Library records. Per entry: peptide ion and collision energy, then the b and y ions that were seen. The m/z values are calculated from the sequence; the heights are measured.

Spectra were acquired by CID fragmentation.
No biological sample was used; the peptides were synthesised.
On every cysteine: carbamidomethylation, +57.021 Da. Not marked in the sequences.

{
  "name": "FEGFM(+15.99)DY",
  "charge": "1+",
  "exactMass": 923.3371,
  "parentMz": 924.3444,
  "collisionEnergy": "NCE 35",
  "masses": [277.12, 334.14, 444.14, 481.21, 591.21, 628.24, 648.23, 743.27, 777.28],
  "heights": [2, 6, 48, 11, 12, 34, 37, 100, 6],
  "ion": ["b2", "b3", "y3", "b4", "y4", "b5", "y5", "b6", "y6"]
}

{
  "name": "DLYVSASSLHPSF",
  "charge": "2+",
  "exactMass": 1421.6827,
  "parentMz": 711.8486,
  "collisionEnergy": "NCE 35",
  "masses": [229.12, 253.12, 344.18, 350.17, 392.18, 423.21, 466.73, 487.23, 491.25, 516.26, 537.27, 578.28, 585.79, 597.79, 600.31, 629.31, 649.32, 654.34, 687.35, 736.35, 774.38, 823.38, 845.42, 932.45, 936.47, 1031.52, 1073.53, 1194.58, 1257.61],
  "heights": [7, 4, 2, 18, 20, 3, 7, 20, 15, 3, 7, 12, 7, 27, 16, 100, 21, 42, 39, 11, 26, 11, 21, 39, 21, 22, 35, 7, 7],
  "ion": ["b2", "y2", "y6^2", "y3", "b3", "y8^2", "y9^2", "y4", "b4", "y10^2", "b10^2", "b5", "b11^2", "y11^2", "y5", "b12^2", "b6", "y12^2", "y6", "b7", "y7", "b8", "y8", "y9", "b9", "y10", "b10", "y11", "b12"]
}

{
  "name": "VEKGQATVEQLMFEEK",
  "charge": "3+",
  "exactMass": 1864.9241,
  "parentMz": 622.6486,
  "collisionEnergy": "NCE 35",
  "masses": [229.12, 276.16, 307.17, 342.16, 357.21, 398.70, 405.20, 407.23, 414.23, 462.73, 471.75, 527.25, 535.78, 542.29, 552.27, 576.78, 592.32, 613.33, 657.84, 662.83, 683.31, 714.38, 726.86, 731.37, 755.37, 795.90, 796.39, 813.45, 819.41, 860.42, 883.94, 924.45, 942.49, 1053.49, 1070.55, 1152.56],
  "heights": [6, 11, 1, 2, 8, 22, 21, 12, 2, 21, 25, 33, 39, 12, 66, 20, 40, 34, 30, 8, 100, 29, 3, 17, 6, 25, 66, 25, 22, 38, 13, 37, 14, 29, 5, 4],
  "ion": ["b2", "y2", "b6^2", "y5^2", "b3", "y6^2", "y3", "b8^2", "b4", "y7^2", "b9^2", "y8^2", "b10^2", "b5", "y4", "y9^2", "b11^2", "b6", "b12^2", "y11^2", "y5", "b7", "y12^2", "b13^2", "y13^2", "b14^2", "y6", "b8", "y14^2", "b15^2", "y15^2", "y7", "b9", "y8", "b10", "y9"]
}

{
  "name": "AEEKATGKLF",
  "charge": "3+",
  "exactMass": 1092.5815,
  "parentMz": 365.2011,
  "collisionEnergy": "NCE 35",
  "masses": [166.09, 201.09, 279.17, 283.17, 315.66, 382.74, 447.26, 458.22, 464.29, 511.78, 529.26, 565.33, 636.37],
  "heights": [3, 23, 2, 4, 3, 5, 100, 1, 11, 26, 1, 4, 3],
  "ion": ["y1", "b2", "y2", "y5^2", "b6^2", "y7^2", "y8^2", "b4", "y4", "y9^2", "b5", "y5", "y6"]
}

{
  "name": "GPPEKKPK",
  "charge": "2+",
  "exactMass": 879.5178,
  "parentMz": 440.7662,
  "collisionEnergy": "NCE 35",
  "masses": [147.11, 155.08, 244.17, 250.68, 252.13, 315.20, 319.19, 363.73, 367.71, 372.26, 381.18, 412.26, 500.36, 509.27, 629.40, 637.37, 726.45, 734.42],
  "heights": [4, 22, 15, 1, 5, 1, 1, 16, 7, 13, 19, 16, 19, 14, 11, 19, 100, 4],
  "ion": ["y1", "b2", "y2", "y4^2", "b3", "y5^2", "b6^2", "y6^2", "b7^2", "y3", "b4", "y7^2", "y4", "b5", "y5", "b6", "y6", "b7"]
}

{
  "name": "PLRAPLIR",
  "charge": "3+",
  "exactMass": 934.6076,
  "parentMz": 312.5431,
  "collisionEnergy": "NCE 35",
  "masses": [175.12, 184.13, 211.14, 219.64, 249.67, 268.17, 285.19, 288.20, 324.71, 363.24, 367.25, 401.29, 419.78, 438.28, 498.34],
  "heights": [3, 3, 2, 4, 4, 7, 1, 11, 3, 24, 2, 6, 100, 4, 3],
  "ion": ["y1", "b3^2", "b2", "b4^2", "y4^2", "b5^2", "y5^2", "y2", "b6^2", "y6^2", "b3", "y3", "y7^2", "b4", "y4"]
}

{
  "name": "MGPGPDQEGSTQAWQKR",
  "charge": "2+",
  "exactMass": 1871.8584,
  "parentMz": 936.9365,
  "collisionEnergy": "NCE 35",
  "masses": [343.14, 431.27, 440.20, 555.22, 617.35, 659.83, 688.39, 765.87, 794.38, 812.32, 816.45, 842.91, 869.35, 871.42, 917.50, 956.38, 1004.53, 1061.55, 1185.48, 1190.59, 1256.52, 1318.65, 1442.60, 1530.73, 1570.66, 1587.75, 1698.75],
  "heights": [2, 6, 2, 8, 10, 6, 11, 8, 6, 5, 7, 100, 1, 26, 6, 2, 3, 23, 1, 8, 2, 27, 1, 3, 1, 4, 4],
  "ion": ["b4", "y3", "b5", "b6", "y4", "y11^2", "y5", "y13^2", "y14^2", "b8", "y6", "y15^2", "b9", "y16^2", "y7", "b10", "y8", "y9", "b12", "y10", "b13", "y11", "b14", "y13", "b15", "y14", "b16"]
}

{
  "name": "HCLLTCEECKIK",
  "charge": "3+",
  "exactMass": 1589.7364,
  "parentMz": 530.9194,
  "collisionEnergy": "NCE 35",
  "masses": [260.20, 262.64, 274.66, 298.10, 313.16, 339.19, 388.29, 393.18, 411.18, 457.70, 483.72, 522.22, 524.26, 548.32, 590.79, 602.23, 625.31, 647.33, 666.28, 677.37, 722.82, 727.35, 785.34, 806.41, 914.39, 966.44, 1043.43, 1067.49, 1203.46, 1331.55],
  "heights": [7, 3, 9, 15, 14, 6, 4, 7, 12, 6, 16, 65, 100, 15, 8, 1, 10, 31, 5, 18, 28, 60, 12, 17, 11, 8, 4, 3, 4, 2],
  "ion": ["y2", "b4^2", "y4^2", "b2", "b5^2", "y5^2", "y3", "b6^2", "b3", "b7^2", "y7^2", "b8^2", "b4", "y4", "y9^2", "b9^2", "b5", "y10^2", "b10^2", "y5", "b11^2", "y11^2", "b6", "y6", "b7", "y7", "b8", "y8", "b9", "b10"]
}

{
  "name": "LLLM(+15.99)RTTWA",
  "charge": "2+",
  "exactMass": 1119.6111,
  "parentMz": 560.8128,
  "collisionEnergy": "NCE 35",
  "masses": [227.18, 276.13, 340.26, 377.18, 423.25, 447.73, 478.23, 487.29, 504.27, 516.29, 634.33, 643.40, 744.44, 781.37, 845.49, 894.45, 1007.53],
  "heights": [19, 30, 5, 6, 3, 60, 4, 5, 13, 100, 10, 9, 16, 23, 69, 61, 2],
  "ion": ["b2", "y2", "b3", "y3", "b7^2", "y7^2", "y4", "b4", "y8^2", "b8^2", "y5", "b5", "b6", "y6", "b7", "y7", "y8"]
}

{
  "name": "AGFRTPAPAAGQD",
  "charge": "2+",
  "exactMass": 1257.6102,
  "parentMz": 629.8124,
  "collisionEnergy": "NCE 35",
  "masses": [262.10, 319.12, 390.16, 432.24, 435.24, 461.20, 470.75, 499.26, 533.28, 558.25, 563.29, 565.78, 594.29, 701.37, 726.34, 798.43, 827.39, 869.46, 940.50, 983.49, 997.52],
  "heights": [3, 8, 7, 8, 3, 3, 16, 6, 14, 89, 55, 5, 3, 100, 13, 3, 8, 24, 38, 2, 11],
  "ion": ["y2", "y3", "y4", "b4", "b9^2", "y5", "b10^2", "b11^2", "b5", "y6", "b12^2", "y11^2", "y12^2", "b7", "y8", "b8", "y9", "b9", "b10", "y10", "b11"]
}

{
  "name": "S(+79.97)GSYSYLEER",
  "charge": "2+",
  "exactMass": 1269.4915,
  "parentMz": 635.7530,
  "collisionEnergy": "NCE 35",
  "masses": [225.03, 304.16, 312.06, 355.18, 433.20, 475.12, 480.23, 523.74, 546.29, 552.25, 562.15, 709.35, 725.22, 796.38, 838.30, 959.45, 967.34, 1046.48, 1096.39],
  "heights": [5, 31, 36, 2, 65, 9, 5, 9, 58, 3, 26, 77, 4, 100, 17, 67, 12, 4, 6],
  "ion": ["b2", "y2", "b3", "y5^2", "y3", "b4", "y7^2", "y8^2", "y4", "y9^2", "b5", "y5", "b6", "y6", "b7", "y7", "b8", "y8", "b9"]
}

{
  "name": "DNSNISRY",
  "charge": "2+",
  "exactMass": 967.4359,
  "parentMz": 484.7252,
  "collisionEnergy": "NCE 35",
  "masses": [182.08, 230.08, 317.11, 338.18, 370.19, 394.19, 425.21, 427.21, 431.15, 538.30, 544.24, 631.27, 652.34, 739.37, 787.37],
  "heights": [22, 25, 7, 17, 4, 13, 100, 2, 10, 30, 43, 4, 23, 36, 35],
  "ion": ["y1", "b2", "b3", "y2", "y6^2", "b7^2", "y3", "y7^2", "b4", "y4", "b5", "b6", "y5", "y6", "b7"]
}

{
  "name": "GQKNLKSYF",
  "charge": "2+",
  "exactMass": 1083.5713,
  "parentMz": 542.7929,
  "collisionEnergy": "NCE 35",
  "masses": [166.09, 186.09, 314.18, 329.15, 335.21, 378.72, 386.21, 416.18, 428.23, 450.25, 460.25, 514.28, 657.36, 669.40, 756.44, 771.40, 899.50, 919.50],
  "heights": [12, 16, 6, 36, 4, 10, 2, 13, 23, 88, 100, 7, 25, 61, 23, 73, 51, 21],
  "ion": ["y1", "b2", "b3", "y2", "b6^2", "b7^2", "y6^2", "y3", "b4", "y7^2", "b8^2", "y8^2", "y5", "b6", "b7", "y6", "y7", "b8"]
}